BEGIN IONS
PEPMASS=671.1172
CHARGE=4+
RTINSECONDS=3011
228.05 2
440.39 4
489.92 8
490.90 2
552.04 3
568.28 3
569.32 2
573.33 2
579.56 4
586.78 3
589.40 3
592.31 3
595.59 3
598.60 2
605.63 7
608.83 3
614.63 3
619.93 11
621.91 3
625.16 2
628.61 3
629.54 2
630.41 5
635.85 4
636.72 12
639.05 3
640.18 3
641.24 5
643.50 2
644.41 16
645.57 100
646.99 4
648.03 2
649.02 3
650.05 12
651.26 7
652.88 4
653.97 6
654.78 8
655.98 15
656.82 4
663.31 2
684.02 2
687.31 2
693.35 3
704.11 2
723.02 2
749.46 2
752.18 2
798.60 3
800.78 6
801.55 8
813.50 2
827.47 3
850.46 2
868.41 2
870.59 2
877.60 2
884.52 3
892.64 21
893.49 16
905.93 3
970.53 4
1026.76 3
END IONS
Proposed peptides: no peptide assigned

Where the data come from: Proteins were proteolysed with trypsin. The fragments were produced by CID. The fragment scans are low resolution (about ±0.5 m/z).